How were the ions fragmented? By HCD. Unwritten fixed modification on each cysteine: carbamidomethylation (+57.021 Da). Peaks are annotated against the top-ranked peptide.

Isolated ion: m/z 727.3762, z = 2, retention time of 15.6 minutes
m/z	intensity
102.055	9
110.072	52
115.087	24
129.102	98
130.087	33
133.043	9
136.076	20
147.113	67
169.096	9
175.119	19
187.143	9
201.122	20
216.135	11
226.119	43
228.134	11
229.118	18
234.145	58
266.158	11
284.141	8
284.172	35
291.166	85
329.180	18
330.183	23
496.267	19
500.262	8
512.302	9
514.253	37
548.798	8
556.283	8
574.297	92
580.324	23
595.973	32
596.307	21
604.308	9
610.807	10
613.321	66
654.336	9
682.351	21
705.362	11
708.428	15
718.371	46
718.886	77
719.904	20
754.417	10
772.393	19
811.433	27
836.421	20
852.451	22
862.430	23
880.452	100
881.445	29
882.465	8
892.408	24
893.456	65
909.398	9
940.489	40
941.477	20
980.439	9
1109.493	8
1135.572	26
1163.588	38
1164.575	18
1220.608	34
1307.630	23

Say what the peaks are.
147.113 → y1
234.145 → y2
291.166 → y3
574.297 → y5
772.393 → y7
940.489 → y9
548.798 → y10^2
613.321 → y11^2
229.118 → b2
682.351 → b6
880.452 → b8
1163.588 → b10
1220.608 → b11
610.807 → b11^2
1307.630 → b12
129.102 → y1-H2O
130.087 → y1-NH3
216.135 → y2-H2O
556.283 → y5-H2O
604.308 → y11-H2O^2
201.122 → a2
852.451 → a8
718.371 → precursor-H2O^2
169.096 → internal-PA
284.141 → internal-PW
102.055 → immonium E

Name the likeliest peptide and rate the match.
VEERPAPTPWGSK
Estimated confidence: high